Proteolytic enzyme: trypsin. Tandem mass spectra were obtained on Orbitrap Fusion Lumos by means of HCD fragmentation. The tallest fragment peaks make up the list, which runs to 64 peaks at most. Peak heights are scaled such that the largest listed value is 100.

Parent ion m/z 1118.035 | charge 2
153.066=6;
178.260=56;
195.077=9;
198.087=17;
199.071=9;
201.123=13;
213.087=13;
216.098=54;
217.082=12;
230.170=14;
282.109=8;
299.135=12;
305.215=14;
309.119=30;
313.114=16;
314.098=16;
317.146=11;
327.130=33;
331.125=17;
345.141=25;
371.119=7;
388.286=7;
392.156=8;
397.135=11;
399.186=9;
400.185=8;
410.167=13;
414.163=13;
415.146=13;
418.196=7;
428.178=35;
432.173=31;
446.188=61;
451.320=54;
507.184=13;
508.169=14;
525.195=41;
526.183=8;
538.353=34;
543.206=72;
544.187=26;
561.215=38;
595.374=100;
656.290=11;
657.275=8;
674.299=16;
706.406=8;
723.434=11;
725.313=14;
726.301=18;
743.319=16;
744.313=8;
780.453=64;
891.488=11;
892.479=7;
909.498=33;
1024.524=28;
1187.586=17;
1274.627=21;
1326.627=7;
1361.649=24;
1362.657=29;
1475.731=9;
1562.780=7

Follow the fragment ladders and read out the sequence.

With a charge of 2+, the precursor at m/z 1118.035 amounts to 2234.055 Da as a neutral molecule.

Here is the y series, read from the C-terminus and starting from water plus a proton (19.018):
y1 451.320: +432.302 = K(+304.21)
y2 538.353: +87.033 = S
y3 595.374: +57.021 = G
y4 723.434: +128.060 = Q
y5 780.453: +57.019 = G
y6 909.498: +129.045 = E
y7 1024.524: +115.026 = D
y8 1187.586: +163.062 = Y
y9 1274.627: +87.041 = S
y10 1361.649: +87.022 = S
What remains between the final y ion and the whole peptide (MH+)? 873.41 = a gap (residues unknown)

From a start of one proton (1.007), the b ions read from the N-terminal end:
b? 345.141: +344.134 = a gap (residues unknown)
b? 446.188: +101.047 = T
b? 561.215: +115.027 = D
b? 674.299: +113.084 = L/I

b 674.299 plus y 1361.649 differs from the neutral mass plus two protons by 200.12 = perhaps L/I + S, or T + V (order unknown)

Combined: [344.134 Da]TDL[200.12 Da]SSYDEGQGSK(tmtpro). These steps give only the mass of each gap. I and L are not distinguished.

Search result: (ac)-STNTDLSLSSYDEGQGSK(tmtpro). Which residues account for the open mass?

(ac)-STN accounts for the 344.134 gap (calc. 344.133).
SL accounts for the 200.12 gap (calc. 200.116).
Peptide mass: 2234.051 Da (calculated).

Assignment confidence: firm, 99%
Peaks accounted for:
- 451.320: y1
- 538.353: y2
- 595.374: y3
- 723.434: y4
- 780.453: y5
- 909.498: y6
- 1024.524: y7
- 1187.586: y8
- 1274.627: y9
- 1361.649: y10
- 345.141: b3
- 446.188: b4
- 561.215: b5
- 674.299: b6
- 706.406: y4-NH3
- 891.488: y6-H2O
- 213.087: b2-H2O
- 327.130: b3-H2O
- 428.178: b4-H2O
- 543.206: b5-H2O
- 544.187: b5-NH3
- 656.290: b6-H2O
- 657.275: b6-NH3
- 743.319: b7-H2O
- 317.146: a3
- 418.196: a4
- 198.087: TN-H2O internal
- 199.071: TD-H2O internal
- 201.123: LS internal
- 216.098: TN internal
- 217.082: TD internal
- 313.114: NTD-H2O internal
- 331.125: NTD internal
- 432.173: TNTD internal
- 305.215: cleaved tag
- 1362.657: y10 13C